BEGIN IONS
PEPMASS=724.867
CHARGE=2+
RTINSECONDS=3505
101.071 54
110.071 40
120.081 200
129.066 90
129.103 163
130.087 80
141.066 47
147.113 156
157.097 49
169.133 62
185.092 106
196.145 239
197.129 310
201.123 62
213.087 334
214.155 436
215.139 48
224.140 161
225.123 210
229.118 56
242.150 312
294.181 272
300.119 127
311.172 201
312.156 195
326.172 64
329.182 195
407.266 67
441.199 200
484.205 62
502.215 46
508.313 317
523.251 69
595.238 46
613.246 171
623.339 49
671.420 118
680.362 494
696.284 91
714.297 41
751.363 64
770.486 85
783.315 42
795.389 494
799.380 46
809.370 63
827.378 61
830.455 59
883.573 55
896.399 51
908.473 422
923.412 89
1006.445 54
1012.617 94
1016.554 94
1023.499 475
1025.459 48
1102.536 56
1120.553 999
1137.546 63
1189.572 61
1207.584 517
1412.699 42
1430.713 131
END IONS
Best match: QLSPDLDGDTLFK
Est. probability: 99%
Mods: none
Elemental formula: C64H101N15O23
Monoisotopic mass: 1447.7195 Da
Intensity explained: 83%
Backbone bonds with an ion: 11 of 12
From protein: Nucleic acid-binding protein (FUT82_13300, A0A0B7GRU6)
Residues: 168-180
Observed mass: 1447.719 Da
Peak assignments:
ion	m/z
y1	147.11
y2	294.18
y3	407.27
y4	508.31
y5	623.34
y6	680.36
y7	795.39
y8	908.47
y9	1023.50
y10	1120.55
y11	1207.58
b2	242.15
b3	329.18
y1-18	129.10
y1-17	130.09
y10-18	1102.54
y11-18	1189.57
b2-18	224.14
b2-17	225.12
b3-18	311.17
b3-17	312.16
b5-18	523.25
b7-18	751.36
b8-17	809.37
b9-18	923.41
b11-18	1137.55
a1	101.07
a2	214.16
int SP-28	157.10
int SP	185.09
int TL-18	197.13
int LS	201.12
int PD	213.09
int TL	215.14
int DL	229.12
int SPD	300.12
int PDL	326.17
int PDLD	441.20
int PDLDGD	613.25
immonium F	120.08

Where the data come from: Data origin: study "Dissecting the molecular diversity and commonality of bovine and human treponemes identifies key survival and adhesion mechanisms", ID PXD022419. Sample details: organism: Treponema phagedenis; material: cell pellet. Proteins were proteolysed with trypsin. Instrument: Q Exactive.